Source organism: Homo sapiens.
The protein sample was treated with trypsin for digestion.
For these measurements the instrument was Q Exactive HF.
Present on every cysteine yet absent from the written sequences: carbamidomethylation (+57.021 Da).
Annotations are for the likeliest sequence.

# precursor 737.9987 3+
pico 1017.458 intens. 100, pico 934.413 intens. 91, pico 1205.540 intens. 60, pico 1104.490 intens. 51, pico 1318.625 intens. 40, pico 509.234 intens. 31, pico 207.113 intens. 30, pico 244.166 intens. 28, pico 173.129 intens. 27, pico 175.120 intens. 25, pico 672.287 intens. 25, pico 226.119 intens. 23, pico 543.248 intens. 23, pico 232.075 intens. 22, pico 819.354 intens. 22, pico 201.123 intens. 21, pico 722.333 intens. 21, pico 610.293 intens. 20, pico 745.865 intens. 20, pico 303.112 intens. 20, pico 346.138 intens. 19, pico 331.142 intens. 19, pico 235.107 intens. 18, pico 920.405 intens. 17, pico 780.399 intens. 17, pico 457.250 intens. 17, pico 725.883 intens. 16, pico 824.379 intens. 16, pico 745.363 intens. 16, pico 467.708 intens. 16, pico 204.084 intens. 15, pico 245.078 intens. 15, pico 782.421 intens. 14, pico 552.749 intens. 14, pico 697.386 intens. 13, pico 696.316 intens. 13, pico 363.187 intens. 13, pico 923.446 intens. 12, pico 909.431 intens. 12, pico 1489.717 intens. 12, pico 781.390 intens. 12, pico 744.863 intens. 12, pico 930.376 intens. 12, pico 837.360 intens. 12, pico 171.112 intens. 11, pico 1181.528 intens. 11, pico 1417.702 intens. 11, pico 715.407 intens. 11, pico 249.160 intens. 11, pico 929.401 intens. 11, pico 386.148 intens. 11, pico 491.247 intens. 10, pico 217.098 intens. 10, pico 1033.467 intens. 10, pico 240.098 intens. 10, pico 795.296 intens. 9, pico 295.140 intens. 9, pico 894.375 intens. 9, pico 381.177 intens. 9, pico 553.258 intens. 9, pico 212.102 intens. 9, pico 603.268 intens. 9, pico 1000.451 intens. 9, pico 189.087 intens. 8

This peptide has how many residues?
19 residues.

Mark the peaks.
y1 175.12, y4 543.25, y5 672.29, y6 819.35, y7 920.41, y8 1017.46, y8(2+) 509.23, y9 1104.49, y9(2+) 552.75, y10 1205.54, y10(2+) 603.27, y11 1318.63, y12 1417.70, y13(2+) 744.86, b2 235.11, b7 795.30, b8 894.38, b2-H2O 217.10, b3-H2O 346.14, a2 207.11, int(AV) 171.11, int(TS) 189.09, int(AC) 232.08, int(ACA) 303.11, int(CAV) 331.14, y13(2+) M+1 745.36, y13(2+) M+2 745.87

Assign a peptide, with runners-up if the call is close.
FSEEACAVLTSPTFEACHR [almost certain]
Probable co-eluting peptide: EDIPPADLSDQVPDTESETR (3+), giving b2 245.08, y6 722.33, y7 837.36, y8 934.41, b11 1181.53